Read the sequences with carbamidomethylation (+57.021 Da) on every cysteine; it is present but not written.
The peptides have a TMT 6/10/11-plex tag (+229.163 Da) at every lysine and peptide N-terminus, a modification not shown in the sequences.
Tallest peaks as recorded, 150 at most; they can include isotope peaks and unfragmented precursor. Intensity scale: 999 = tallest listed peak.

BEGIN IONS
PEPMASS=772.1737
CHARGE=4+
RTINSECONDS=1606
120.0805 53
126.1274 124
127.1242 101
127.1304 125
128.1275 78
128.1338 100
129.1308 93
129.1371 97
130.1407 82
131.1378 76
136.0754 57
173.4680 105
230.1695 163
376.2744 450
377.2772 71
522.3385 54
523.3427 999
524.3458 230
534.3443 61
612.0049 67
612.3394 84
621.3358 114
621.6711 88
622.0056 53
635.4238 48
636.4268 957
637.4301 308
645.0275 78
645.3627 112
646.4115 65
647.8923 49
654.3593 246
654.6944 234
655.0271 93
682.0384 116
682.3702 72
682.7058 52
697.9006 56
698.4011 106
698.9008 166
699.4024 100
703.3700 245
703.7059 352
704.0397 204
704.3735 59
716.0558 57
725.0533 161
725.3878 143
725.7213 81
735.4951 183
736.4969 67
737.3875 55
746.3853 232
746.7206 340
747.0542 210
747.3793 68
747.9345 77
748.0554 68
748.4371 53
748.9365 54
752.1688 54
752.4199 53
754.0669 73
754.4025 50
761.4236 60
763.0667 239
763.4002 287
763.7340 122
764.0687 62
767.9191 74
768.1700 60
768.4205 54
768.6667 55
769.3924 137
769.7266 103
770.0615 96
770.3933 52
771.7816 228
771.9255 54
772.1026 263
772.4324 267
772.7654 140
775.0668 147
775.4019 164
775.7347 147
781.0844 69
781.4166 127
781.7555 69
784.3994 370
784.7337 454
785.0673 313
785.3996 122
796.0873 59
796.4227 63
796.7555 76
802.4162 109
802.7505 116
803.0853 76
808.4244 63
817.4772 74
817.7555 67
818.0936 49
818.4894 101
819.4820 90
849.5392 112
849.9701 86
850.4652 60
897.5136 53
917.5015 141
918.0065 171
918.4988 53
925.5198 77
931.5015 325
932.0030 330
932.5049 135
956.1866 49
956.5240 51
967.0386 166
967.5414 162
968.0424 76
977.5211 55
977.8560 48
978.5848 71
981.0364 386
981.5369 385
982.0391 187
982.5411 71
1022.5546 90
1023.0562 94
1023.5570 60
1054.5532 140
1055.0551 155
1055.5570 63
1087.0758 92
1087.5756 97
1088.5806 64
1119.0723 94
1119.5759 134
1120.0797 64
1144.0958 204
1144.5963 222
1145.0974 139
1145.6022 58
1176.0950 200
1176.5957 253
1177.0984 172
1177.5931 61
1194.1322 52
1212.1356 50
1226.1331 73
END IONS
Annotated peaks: 376.2744 is y1 +K, 523.3427 is y2 +F, 636.4268 is y3 +L, 735.4951 is y4 +V, 849.5392 is y5 +N, 978.5848 is y6 +E, 647.8923 is b6 2+, 849.9701 is b10 2+, 931.5015 is b11 2+ +Y, 621.3358 is b11 3+, 981.0364 is b12 2+ +V, 654.3593 is b12 3+, 1054.5532 is b13 2+ +M(ox), 703.3700 is b13 3+, 1119.0723 is b14 2+ +E, 746.3853 is b14 3+, 1176.0950 is b15 2+ +N, 784.3994 is b15 3+, 767.9191 is precursor-NH3 4+, 120.0805 is imm. F, 136.0754 is imm. Y, 230.1695 is tag ion, 126.1274 is reporter ion, 127.1242 is reporter ion, 127.1304 is reporter ion, 128.1275 is reporter ion, 128.1338 is reporter ion, 129.1308 is reporter ion, 129.1371 is reporter ion, 130.1407 is reporter ion, 131.1378 is reporter ion, 377.2772 is y1 M+1, 524.3458 is y2 M+1, 621.6711 is b11 3+ M+1, 622.0056 is b11 3+ M+2, 637.4301 is y3 M+1, 654.6944 is b12 3+ M+1, 655.0271 is b12 3+ M+2, 703.7059 is b13 3+ M+1, 704.0397 is b13 3+ M+2, 704.3735 is b13 3+ M+3, 736.4969 is y4 M+1, 746.7206 is b14 3+ M+1, 747.0542 is b14 3+ M+2, 768.1700 is precursor-NH3 4+ M+1, 768.4205 is precursor-NH3 4+ M+2, 768.6667 is precursor-NH3 4+ M+3, 784.7337 is b15 3+ M+1, 785.0673 is b15 3+ M+2, 785.3996 is b15 3+ M+3, 850.4652 is b10 2+ M+1, 932.0030 is b11 2+ M+1, 932.5049 is b11 2+ M+2, 981.5369 is b12 2+ M+1, 982.0391 is b12 2+ M+2, 982.5411 is b12 2+ M+3, 1055.0551 is b13 2+ M+1, 1055.5570 is b13 2+ M+2, 1119.5759 is b14 2+ M+1, 1120.0797 is b14 2+ M+2, 1176.5957 is b15 2+ M+1, 1177.0984 is b15 2+ M+2, 1177.5931 is b15 2+ M+3
Candidate sequences: {"KFEFQRPYGSYVM(ox)ENVLFK": "almost certain"}
Modifications: oxidation on M13
Formula: C137[13C]12H224N29[15N]3O36S
Calculated monoisotopic mass: 3084.6715 Da
Intensity explained: 58%
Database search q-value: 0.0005
Observed mass: 3084.666 Da

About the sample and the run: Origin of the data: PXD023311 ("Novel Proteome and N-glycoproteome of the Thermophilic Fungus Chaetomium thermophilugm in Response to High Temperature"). The sample analysed here came from Thermochaetoides thermophila. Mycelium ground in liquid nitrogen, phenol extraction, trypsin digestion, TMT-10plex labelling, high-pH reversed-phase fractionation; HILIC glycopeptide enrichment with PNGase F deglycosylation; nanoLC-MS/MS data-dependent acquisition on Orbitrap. Recorded for this sample: strain: CGMCC 3.17990; material: mycelium; medium: CCM medium; time: 3 days growth; temperature: 30, 50 and 55 °C mixed in one TMT set; fraction: 7. Cleavage enzyme: trypsin. MS2 spectra: HCD, acquired on Q Exactive Plus.